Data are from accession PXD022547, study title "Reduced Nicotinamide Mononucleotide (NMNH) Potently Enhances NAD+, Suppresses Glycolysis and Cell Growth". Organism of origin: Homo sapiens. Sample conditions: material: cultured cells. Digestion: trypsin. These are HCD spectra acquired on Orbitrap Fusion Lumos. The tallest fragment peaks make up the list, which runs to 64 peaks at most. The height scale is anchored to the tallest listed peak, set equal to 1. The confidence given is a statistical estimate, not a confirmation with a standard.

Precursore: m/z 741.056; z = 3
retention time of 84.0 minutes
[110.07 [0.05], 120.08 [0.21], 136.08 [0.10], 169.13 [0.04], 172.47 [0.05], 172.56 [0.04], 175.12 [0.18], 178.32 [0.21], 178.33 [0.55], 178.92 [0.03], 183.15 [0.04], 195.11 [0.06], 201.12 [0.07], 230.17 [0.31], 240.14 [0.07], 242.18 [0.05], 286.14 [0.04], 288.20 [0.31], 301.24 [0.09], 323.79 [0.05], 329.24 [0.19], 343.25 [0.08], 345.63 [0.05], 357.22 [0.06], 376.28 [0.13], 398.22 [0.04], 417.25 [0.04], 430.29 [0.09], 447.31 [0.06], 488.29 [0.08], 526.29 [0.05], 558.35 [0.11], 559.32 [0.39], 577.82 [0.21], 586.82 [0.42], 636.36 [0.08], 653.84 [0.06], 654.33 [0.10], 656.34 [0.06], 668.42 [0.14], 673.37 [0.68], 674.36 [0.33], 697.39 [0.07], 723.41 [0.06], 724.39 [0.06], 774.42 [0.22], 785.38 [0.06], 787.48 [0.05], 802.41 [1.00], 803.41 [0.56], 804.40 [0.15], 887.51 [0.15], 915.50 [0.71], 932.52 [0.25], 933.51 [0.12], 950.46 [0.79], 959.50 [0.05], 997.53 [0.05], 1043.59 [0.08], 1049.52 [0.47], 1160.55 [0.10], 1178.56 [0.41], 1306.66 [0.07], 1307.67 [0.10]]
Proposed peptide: VTQDELK[+229.1629]EVFEDAAEIR
Assignment confidence: 0.99
Other possibilities: -
Elemental formula: C94[13C]4H158N23[15N]O34
Calculated mass: 2220.1477 Da
Matched intensity: 47%
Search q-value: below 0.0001
Organism: Homo sapiens
Observed mass: 2220.146 Da
Order taken from the database: V1-T2, Q3-K7
Identified fragments: 120.08 [F immonium], 175.12 [y1], 201.12 [b2], 230.17 [cleaved tag], 288.20 [y2], 417.25 [y3], 488.29 [y4], 559.32 [y5], 577.82 [b8-18^2], 586.82 [b8^2], 636.36 [b9^2], 656.34 [y6-18], 674.36 [y6], 774.42 [b11^2], 785.38 [y7-18], 803.41 [y7], 950.46 [y8], 1043.59 [b7], 1049.52 [y9], 1160.55 [y10-18], 1178.56 [y10]